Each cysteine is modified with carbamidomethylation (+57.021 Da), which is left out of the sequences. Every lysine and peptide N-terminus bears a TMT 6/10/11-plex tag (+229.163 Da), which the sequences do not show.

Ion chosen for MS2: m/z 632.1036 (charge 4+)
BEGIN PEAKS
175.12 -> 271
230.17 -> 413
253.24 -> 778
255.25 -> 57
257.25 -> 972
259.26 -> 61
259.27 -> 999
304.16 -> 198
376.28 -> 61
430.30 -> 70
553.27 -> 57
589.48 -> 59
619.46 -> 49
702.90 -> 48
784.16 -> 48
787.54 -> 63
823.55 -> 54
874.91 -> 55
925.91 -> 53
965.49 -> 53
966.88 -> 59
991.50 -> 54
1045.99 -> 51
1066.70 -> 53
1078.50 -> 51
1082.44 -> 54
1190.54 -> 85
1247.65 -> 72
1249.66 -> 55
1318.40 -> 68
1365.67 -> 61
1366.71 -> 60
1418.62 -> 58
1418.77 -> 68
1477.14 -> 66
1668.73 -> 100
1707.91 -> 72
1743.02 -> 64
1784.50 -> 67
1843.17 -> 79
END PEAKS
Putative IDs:
- KISMLEEDIMKSEER (probable)
Chemical formula: C100[13C]12H192N23[15N]3O34S2 | Calculated mass: 2524.3849 Da | Mass error: +0.1 ppm | Share of listed intensity explained: 18% | Backbone bonds with an ion: 4 of 14 | Residues the ladder does not order: K1-S3, M4-D8, I9-E13
Peak identities: {"175.12": "y1", "230.17": "cleaved tag", "304.16": "y2", "702.90": "b8 2+", "787.54": "b3", "991.50": "y6-NH3"}

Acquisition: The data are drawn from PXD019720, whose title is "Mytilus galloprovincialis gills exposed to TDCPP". This one is from Mytilus galloprovincialis. Conditions of this sample: run type: fraction series; material: gills; mixed conditions: control, solvent control (acetone) and TDCPP 10 µg/L at 7 and 28 days; extract: high pH reversed-phase peptide fraction; fraction: fraction 5. Digest: trypsin. Tandem mass spectra were obtained on LTQ Orbitrap Elite.